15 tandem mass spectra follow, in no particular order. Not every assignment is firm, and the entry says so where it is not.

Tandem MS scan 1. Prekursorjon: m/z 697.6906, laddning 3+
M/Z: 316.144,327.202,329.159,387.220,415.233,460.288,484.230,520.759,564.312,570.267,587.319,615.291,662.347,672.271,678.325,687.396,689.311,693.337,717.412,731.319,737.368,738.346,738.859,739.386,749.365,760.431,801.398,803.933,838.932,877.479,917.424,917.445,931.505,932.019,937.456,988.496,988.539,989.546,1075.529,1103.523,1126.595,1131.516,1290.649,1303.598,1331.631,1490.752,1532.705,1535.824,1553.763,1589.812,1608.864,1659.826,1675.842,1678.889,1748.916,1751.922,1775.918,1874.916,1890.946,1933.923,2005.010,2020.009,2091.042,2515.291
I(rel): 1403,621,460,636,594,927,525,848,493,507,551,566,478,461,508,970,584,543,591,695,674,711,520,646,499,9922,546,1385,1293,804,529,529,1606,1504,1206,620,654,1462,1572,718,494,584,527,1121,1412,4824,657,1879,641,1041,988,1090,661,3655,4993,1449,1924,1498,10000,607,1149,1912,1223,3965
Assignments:
| m/z | ion |
|---|---|
| 564.31 | y(4) |
| 760.43 | y(6) +PV |
| 988.54 | y(8) +ID |
| 1490.75 | y(12) |
| 1589.81 | y(13) +V |
| 838.93 | y(14)++ +S |
| 1775.92 | y(15) +V |
| 1890.95 | y(16) +D |
| 316.14 | b(3) +SLD |
| 1103.52 | b(10) |
| 1331.63 | b(12) +ID |
| 737.37 | y(12)-NH3++ |
| 1659.83 | y(14)-NH3 |
| 937.46 | y(16)-NH3++ |
| 1075.53 | a(10) |
Proposed sequence: SLDVSVHNNHIDPVEFLR
Estimated probability: 90%
Calculated mass: 2090.0545 Da | Source protein: EF-hand calcium-binding domain-containing protein 6 (Efcab6, Q6P1E8) | Location: 1026-1043 | Organism: Mus musculus | Observed mass: 2090.050 Da

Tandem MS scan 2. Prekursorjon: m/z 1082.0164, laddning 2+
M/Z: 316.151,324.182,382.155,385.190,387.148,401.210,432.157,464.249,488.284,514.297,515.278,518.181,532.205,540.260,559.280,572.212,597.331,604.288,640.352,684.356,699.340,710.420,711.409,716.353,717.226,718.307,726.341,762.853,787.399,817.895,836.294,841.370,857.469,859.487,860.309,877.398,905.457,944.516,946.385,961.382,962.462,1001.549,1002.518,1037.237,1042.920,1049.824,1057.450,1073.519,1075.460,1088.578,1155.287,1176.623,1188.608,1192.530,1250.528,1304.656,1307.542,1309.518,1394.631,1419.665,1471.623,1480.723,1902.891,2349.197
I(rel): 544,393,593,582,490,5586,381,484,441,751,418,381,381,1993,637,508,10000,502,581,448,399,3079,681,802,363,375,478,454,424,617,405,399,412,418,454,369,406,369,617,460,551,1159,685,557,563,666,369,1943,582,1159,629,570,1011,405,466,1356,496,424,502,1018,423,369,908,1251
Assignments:
| m/z | ion |
|---|---|
| 401.21 | y(3) +PER |
| 597.33 | y(5) +PV |
| 710.42 | y(6) +L |
| 944.52 | y(8) +SF |
| 1001.55 | y(9) +G |
| 1088.58 | y(10) +S |
| 1304.66 | y(12) +ES |
| 1419.67 | y(13) +D |
| 1075.46 | b(9) |
| 1902.89 | y(17)-H2O |
| 540.26 | b(5)-H2O |
| 726.34 | b(6)-H2O |
| 841.37 | b(7)-H2O |
| 1057.45 | b(9)-H2O |
| 1073.52 | prec-NH3++ |
| 316.15 | VDT internal |
| 532.21 | TWDE internal |
Proposed sequence: EIVDTWDESSGSFLPVPER
Estimated probability: 90%
Calculated mass: 2162.0168 Da | Source protein: Collagen alpha-1(VII) chain (Col7a1, Q63870) | Location: 1952-1970 | Organism: Mus musculus | Observed mass: 2162.018 Da

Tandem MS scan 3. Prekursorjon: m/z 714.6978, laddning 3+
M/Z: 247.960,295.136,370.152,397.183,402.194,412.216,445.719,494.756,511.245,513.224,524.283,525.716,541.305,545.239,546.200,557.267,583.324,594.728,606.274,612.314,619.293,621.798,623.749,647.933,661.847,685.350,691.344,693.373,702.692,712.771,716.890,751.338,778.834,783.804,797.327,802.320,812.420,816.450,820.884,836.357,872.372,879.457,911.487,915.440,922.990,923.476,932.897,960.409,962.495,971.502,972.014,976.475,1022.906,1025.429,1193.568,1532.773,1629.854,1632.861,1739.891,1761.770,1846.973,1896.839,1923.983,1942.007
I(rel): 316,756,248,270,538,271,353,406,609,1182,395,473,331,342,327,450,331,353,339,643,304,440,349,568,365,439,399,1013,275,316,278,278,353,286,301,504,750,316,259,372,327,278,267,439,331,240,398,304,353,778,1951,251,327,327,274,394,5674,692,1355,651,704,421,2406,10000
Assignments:
| m/z | ion |
|---|---|
| 612.31 | y(5) |
| 524.28 | y(9)++ |
| 693.37 | y(12)++ +PQL |
| 1629.85 | y(14) +PF |
| 879.46 | y(15)++ +Q |
| 922.99 | y(16)++ +S |
| 1942.01 | y(17) +P |
| 971.50 | y(17)++ |
| 513.22 | b(5) |
| 1739.89 | y(15)-H2O |
| 1923.98 | y(17)-H2O |
| 962.50 | y(17)-H2O++ |
| 557.27 | PSQPF internal |
| 583.32 | PFPQL internal |
Proposed sequence: AEPSQPFPQLHVQAHNVSR
Estimated probability: 90%
Calculated mass: 2141.0766 Da | Source protein: Spermatogenesis associated 31 subfamily D, member 1B (Spata31d1b, E9QA57) | Location: 854-872 | Organism: Mus musculus | Observed mass: 2141.072 Da

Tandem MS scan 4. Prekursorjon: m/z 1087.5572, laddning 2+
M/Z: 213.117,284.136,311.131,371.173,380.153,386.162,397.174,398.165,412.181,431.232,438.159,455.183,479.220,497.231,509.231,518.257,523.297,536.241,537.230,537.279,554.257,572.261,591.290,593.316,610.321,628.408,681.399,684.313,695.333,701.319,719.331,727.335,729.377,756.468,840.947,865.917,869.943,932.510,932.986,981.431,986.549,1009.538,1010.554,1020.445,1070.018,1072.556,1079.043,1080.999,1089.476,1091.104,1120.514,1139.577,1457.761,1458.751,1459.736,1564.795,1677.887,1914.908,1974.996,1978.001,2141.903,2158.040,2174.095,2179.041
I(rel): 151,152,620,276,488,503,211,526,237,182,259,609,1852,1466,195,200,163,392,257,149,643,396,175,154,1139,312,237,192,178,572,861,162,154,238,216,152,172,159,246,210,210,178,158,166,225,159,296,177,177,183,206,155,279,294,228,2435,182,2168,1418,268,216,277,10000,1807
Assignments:
| m/z | ion |
|---|---|
| 681.40 | y(6) |
| 1009.54 | y(9) +AQE |
| 1564.80 | y(14) |
| 1677.89 | y(15) +L |
| 932.51 | y(17)++ +SV |
| 311.13 | b(4) |
| 398.17 | b(5) +S |
| 497.23 | b(6) +V |
| 610.32 | b(7) +L |
| 1975.00 | y(19)-NH3 |
| 380.15 | b(5)-H2O |
| 479.22 | b(6)-H2O |
| 1079.04 | prec-NH3++ |
| 2174.10 | prec |
Proposed sequence: [Gln->pyro-Glu]-QAGASVLPVETEAQEHVVAQK
Estimated probability: 90%
Calculated mass: 2173.1015 Da | Source protein: Band 4.1-like protein 2 (Epb41l2, O70318) | Location: 785-805 | Organism: Mus musculus | Observed mass: 2173.100 Da

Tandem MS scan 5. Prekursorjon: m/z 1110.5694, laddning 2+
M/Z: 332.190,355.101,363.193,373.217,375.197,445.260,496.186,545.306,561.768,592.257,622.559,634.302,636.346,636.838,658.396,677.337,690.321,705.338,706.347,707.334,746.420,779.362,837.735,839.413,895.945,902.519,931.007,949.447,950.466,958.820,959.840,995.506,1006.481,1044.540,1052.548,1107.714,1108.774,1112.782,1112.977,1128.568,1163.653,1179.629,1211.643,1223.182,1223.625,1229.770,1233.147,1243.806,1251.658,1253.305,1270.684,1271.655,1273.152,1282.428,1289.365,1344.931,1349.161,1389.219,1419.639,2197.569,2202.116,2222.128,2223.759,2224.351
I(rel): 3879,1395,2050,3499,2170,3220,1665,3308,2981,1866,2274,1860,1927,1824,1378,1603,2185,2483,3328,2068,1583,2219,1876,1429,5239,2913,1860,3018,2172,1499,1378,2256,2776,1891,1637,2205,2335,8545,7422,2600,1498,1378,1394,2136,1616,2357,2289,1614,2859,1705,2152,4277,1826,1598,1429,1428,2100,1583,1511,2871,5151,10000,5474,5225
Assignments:
| m/z | ion |
|---|---|
| 373.22 | y(3) +TPR |
| 658.40 | y(6) +TLA |
| 902.52 | y(8) +PF |
| 1271.66 | y(12) |
| 636.35 | y(12)++ |
| 545.31 | b(5) |
| 705.34 | b(6) +C[Carbamidomethyl] |
| 949.45 | b(8) +PF |
| 1006.48 | b(9) +G |
Proposed sequence: VALFNC[Carbamidomethyl]PFGPTNPFTLATPR
Estimated probability: 90%
Calculated mass: 2219.1197 Da | Source protein: Chaperonin containing TCP1 subunit 8-like 1 (Cct8l1, Q80YT3) | Location: 250-269 | Organism: Mus musculus | Observed mass: 2219.124 Da

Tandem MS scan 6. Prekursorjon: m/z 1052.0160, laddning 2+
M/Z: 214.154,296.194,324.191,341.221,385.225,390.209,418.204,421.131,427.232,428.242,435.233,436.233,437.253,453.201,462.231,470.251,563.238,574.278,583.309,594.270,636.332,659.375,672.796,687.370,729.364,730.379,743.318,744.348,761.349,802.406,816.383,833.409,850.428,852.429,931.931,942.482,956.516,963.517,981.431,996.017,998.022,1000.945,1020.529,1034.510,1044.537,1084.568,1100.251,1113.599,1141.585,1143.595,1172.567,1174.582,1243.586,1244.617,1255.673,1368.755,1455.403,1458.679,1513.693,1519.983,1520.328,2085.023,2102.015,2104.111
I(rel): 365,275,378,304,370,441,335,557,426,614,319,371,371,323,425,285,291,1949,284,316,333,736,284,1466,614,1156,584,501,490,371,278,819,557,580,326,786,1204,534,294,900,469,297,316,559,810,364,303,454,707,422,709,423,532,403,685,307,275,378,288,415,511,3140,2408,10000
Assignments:
| m/z | ion |
|---|---|
| 435.23 | y(3) +YPR |
| 729.36 | y(5) +FF |
| 942.48 | y(7) +NV |
| 1172.57 | y(9) +ET |
| 1243.59 | y(10) +A |
| 341.22 | b(3) +QLV |
| 428.24 | b(4) +S |
| 761.35 | b(7) +SMD |
| 418.20 | y(3)-NH3 |
| 324.19 | b(3)-NH3 |
| 214.15 | a(2) |
Proposed sequence: QLVSSMDVAETNVFFYPR
Estimated probability: 90%
Calculated mass: 2102.0143 Da | Source protein: SEC24 homolog C, COPII coat complex component (Sec24c, G3X972) | Location: 935-952 | Organism: Mus musculus | Observed mass: 2102.017 Da

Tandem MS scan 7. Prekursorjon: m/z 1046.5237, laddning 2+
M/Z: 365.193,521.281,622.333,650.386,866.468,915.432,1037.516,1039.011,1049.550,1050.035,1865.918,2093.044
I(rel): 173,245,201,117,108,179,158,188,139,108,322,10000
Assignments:
| m/z | ion |
|---|---|
| 650.39 | y(6) |
| 866.47 | y(8) +TD |
| 365.19 | b(3) +NLH |
| 521.28 | b(5) +GV |
| 622.33 | b(6) +T |
| 915.43 | b(18)-NH3++ |
| 1037.52 | prec-H2O++ |
Proposed sequence: NLHGVTGSLMTDTDFVSAVK
Estimated probability: 90%
Calculated mass: 2091.0307 Da | Source protein: A-kinase anchor protein 3 (Akap3, O88987) | Location: 342-361 | Organism: Mus musculus | Observed mass: 2091.033 Da

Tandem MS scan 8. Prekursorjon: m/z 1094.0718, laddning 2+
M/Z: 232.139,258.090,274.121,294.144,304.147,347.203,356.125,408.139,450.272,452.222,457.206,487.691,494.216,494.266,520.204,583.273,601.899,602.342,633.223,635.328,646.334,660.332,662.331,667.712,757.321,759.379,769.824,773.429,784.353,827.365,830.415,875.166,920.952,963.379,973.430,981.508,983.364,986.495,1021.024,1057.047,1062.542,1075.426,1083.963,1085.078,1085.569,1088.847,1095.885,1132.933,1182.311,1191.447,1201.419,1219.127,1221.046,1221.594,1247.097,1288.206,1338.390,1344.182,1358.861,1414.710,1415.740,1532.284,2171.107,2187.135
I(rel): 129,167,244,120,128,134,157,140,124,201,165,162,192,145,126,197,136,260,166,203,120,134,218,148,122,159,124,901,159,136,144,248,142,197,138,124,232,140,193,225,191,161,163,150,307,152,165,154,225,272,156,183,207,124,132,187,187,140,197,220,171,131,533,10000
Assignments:
| m/z | ion |
|---|---|
| 232.14 | y(2) +GR |
| 602.34 | y(5) +WAI |
| 1414.71 | y(12) |
| 981.51 | y(17)++ |
| 660.33 | b(6) |
| 773.43 | b(7) +I |
| 1021.02 | y(18)-H2O++ |
| 1085.08 | prec-H2O++ |
| 1085.57 | prec-NH3++ |
| 2187.14 | prec |
Proposed sequence: KPTTTMIPDVDC[Carbamidomethyl]LLWAIGR
Estimated probability: 90%
Calculated mass: 2186.1228 Da | Source protein: Glutathione reductase, mitochondrial (Gsr, P47791) | Location: 295-313 | Organism: Mus musculus | Observed mass: 2186.129 Da

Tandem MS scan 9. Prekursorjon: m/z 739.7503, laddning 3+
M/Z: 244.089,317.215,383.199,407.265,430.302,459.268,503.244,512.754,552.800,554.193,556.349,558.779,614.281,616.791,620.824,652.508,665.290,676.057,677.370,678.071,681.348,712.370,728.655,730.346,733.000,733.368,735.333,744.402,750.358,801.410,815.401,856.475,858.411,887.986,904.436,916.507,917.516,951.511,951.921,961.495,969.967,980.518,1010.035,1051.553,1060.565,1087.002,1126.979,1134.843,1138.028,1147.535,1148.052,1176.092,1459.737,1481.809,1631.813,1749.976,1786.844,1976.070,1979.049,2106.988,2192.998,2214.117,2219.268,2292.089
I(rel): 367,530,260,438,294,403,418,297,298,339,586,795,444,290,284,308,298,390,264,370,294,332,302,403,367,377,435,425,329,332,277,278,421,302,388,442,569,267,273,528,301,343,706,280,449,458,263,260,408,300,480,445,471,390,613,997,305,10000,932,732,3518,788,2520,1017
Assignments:
| m/z | ion |
|---|---|
| 317.22 | y(3) +GLK |
| 430.30 | y(4) +L |
| 1749.98 | y(16) |
| 1976.07 | y(18) +PE |
Proposed sequence: LKPELYLQGMKPGAFNLGLK
Estimated probability: 90%
Calculated mass: 2216.2391 Da | Source protein: SPATA31 subfamily H member 1 (Spata31h1, A0A1W2P6U8) | Location: 2490-2509 | Organism: Mus musculus | Observed mass: 2216.229 Da

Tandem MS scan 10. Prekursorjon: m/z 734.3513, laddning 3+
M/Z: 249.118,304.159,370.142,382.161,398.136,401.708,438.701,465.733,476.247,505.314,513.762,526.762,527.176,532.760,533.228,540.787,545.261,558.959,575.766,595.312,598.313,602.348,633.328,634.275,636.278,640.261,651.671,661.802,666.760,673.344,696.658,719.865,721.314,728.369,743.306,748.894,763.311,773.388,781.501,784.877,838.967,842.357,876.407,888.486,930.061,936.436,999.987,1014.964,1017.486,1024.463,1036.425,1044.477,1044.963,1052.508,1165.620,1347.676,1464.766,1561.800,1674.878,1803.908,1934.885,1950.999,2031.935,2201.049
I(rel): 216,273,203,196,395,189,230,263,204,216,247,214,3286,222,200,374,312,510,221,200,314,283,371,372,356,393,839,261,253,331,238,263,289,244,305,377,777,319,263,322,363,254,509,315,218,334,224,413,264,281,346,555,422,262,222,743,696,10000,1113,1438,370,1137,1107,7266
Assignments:
| m/z | ion |
|---|---|
| 304.16 | y(2) +ER |
| 533.23 | y(4) +ND |
| 634.28 | y(5) +T |
| 763.31 | y(6) +E |
| 382.16 | y(6)++ |
| 876.41 | y(7) +L |
| 438.70 | y(7)++ |
| 1036.43 | y(8) +C[Carbamidomethyl] |
| 1044.48 | y(17)++ |
| 1052.51 | b(9) |
| 526.76 | b(9)++ |
| 1165.62 | b(10) +L |
| 719.87 | b(12)++ +C[Carbamidomethyl]L |
Proposed sequence: LGPWERPSELC[Carbamidomethyl]LETNDER
Estimated probability: 90%
Calculated mass: 2200.0219 Da | Source protein: Keratinocyte differentiation factor 1 (Kdf1, A2A9F4) | Location: 16-33 | Organism: Mus musculus | Observed mass: 2200.032 Da

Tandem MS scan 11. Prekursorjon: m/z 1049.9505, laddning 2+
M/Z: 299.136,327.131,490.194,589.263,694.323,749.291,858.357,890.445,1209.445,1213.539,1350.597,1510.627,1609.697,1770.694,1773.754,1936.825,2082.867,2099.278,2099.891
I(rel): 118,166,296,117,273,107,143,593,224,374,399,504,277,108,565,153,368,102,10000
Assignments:
| m/z | ion |
|---|---|
| 694.32 | y(6) |
| 890.45 | y(8) +PV |
| 1213.54 | y(10) +YC[Carbamidomethyl] |
| 1350.60 | y(11) +H |
| 1510.63 | y(12) +C[Carbamidomethyl] |
| 1609.70 | y(13) +V |
| 327.13 | b(2) +YY |
| 490.19 | b(3) +Y |
| 589.26 | b(4) +V |
| 749.29 | b(5) +C[Carbamidomethyl] |
| 1209.45 | b(8) +HYC[Carbamidomethyl] |
| 299.14 | a(2) |
Proposed sequence: YYYVC[Carbamidomethyl]HYC[Carbamidomethyl]PVGNYQGR
Estimated probability: 90%
Calculated mass: 2097.8826 Da | Source protein: Cysteine-rich secretory protein 1 (Crisp1, Q03401) | Location: 164-179 | Organism: Mus musculus | Observed mass: 2097.886 Da

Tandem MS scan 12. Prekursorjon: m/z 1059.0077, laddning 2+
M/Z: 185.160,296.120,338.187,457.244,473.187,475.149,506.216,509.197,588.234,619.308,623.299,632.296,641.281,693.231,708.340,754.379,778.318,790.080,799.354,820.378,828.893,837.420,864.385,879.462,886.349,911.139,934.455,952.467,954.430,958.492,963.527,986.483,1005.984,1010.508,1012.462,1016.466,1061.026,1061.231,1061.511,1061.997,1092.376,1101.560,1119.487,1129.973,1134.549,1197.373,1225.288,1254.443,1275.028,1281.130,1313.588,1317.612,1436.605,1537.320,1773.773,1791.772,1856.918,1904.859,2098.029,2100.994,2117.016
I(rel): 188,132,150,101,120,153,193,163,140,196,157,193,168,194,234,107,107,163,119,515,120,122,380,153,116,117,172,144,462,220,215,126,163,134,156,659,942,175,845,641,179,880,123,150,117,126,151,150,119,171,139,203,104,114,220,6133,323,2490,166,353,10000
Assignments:
| m/z | ion |
|---|---|
| 506.22 | y(4) |
| 619.31 | y(5) +L |
| 820.38 | y(7) +NS |
| 1101.56 | y(10) +PAL |
| 1317.61 | y(12) +SE |
| 1791.77 | y(16) |
| 1904.86 | y(17) +L |
| 1016.47 | b(9) |
| 986.48 | y(9)-H2O |
| 1773.77 | y(16)-H2O |
| 952.47 | b(9)-CH4SO |
| 2117.02 | prec |
| 475.15 | PM[Oxidation]DD internal |
Proposed sequence: LVLPM[Oxidation]DDSEPALNSLDDTR
Estimated probability: 90%
Calculated mass: 2115.9994 Da | Source protein: Sodium/hydrogen exchanger 6 (Slc9a6, A1L3P4) | Location: 680-698 | Organism: Mus musculus | Observed mass: 2116.001 Da

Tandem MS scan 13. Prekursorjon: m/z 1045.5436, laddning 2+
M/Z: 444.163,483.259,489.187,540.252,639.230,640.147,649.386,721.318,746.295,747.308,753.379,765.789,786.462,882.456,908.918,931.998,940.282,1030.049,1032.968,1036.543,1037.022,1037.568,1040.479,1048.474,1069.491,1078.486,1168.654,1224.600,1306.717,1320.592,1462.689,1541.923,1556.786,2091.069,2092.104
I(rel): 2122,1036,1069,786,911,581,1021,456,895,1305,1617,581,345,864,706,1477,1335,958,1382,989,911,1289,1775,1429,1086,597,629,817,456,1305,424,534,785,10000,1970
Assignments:
| m/z | ion |
|---|---|
| 1224.60 | y(9) |
| 932.00 | y(15)++ |
| 753.38 | b(7) |
| 882.46 | b(15)-NH3++ |
| 1036.54 | prec-H2O++ |
| 1037.02 | prec-NH3++ |
Proposed sequence: NLTHSLSLPWRPNTYYK
Estimated probability: 60%
Observed mass: 2089.073 Da

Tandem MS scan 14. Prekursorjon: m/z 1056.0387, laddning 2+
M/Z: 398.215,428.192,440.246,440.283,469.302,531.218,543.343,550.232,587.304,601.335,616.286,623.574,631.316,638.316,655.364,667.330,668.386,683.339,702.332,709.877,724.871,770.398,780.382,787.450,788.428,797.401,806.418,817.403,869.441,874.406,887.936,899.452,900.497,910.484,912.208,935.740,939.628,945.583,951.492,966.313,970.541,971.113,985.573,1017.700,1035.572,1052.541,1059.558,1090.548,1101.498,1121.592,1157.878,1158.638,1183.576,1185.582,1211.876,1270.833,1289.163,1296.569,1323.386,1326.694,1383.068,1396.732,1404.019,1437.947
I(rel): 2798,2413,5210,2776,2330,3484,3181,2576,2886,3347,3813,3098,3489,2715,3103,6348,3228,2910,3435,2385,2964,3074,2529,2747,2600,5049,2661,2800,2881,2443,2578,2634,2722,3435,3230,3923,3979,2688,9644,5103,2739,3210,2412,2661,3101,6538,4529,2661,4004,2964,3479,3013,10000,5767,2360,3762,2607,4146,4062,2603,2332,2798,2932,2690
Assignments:
| m/z | ion |
|---|---|
| 951.49 | y(8) |
| 1052.54 | y(9) +T |
| 1183.58 | y(10) +M |
| 587.30 | b(6) |
| 702.33 | b(7) +D |
| 797.40 | b(8)-H2O |
| 910.48 | b(9)-H2O |
Proposed sequence: SGLTVEDLIMTGINYLDTR
Estimated probability: 90%
Calculated mass: 2110.0616 Da | Source protein: Outer dynein arm-docking complex subunit 4 (Odad4, Q9D4B2) | Location: 215-233 | Organism: Mus musculus | Observed mass: 2110.063 Da

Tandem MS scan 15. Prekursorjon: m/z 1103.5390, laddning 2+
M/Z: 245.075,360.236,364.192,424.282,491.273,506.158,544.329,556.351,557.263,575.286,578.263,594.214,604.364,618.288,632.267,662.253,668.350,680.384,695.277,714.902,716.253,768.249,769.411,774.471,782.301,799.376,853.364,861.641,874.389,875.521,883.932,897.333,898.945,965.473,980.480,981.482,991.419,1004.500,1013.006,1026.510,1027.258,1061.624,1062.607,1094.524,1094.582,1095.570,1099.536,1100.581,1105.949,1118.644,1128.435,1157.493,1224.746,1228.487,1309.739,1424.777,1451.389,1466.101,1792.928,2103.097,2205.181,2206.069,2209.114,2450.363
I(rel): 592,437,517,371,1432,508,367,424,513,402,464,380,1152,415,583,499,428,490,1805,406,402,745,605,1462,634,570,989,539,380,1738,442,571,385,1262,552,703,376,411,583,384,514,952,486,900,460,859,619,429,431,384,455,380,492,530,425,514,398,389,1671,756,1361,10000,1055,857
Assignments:
| m/z | ion |
|---|---|
| 491.27 | y(5) |
| 604.36 | y(6) +L |
| 774.47 | y(8) +GL |
| 875.52 | y(9) +T |
| 1061.62 | y(11) +SV |
| 1309.74 | y(13) +FT |
| 1424.78 | y(14) +D |
| 965.47 | y(19)++ |
| 695.28 | b(6) |
| 782.30 | b(7) +S |
| 897.33 | b(8) +D |
| 898.95 | y(18)-H2O++ |
| 1013.01 | y(20)-H2O++ |
| 364.19 | a(3) |
| 1094.52 | prec-H2O++ |
| 2206.07 | prec |
Proposed sequence: YLDGMDSDFTSVTGLLTGSVK
Estimated probability: 90%
Calculated mass: 2205.0511 Da | Observed mass: 2205.063 Da

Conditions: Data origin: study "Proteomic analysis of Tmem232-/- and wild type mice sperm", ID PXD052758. Taxonomy: Mus musculus. The proteins were cleaved with trypsin. MS/MS acquired on timsTOF Pro. Multiply charged fragments may be listed at their singly charged m/z, since the data were charge-deconvoluted.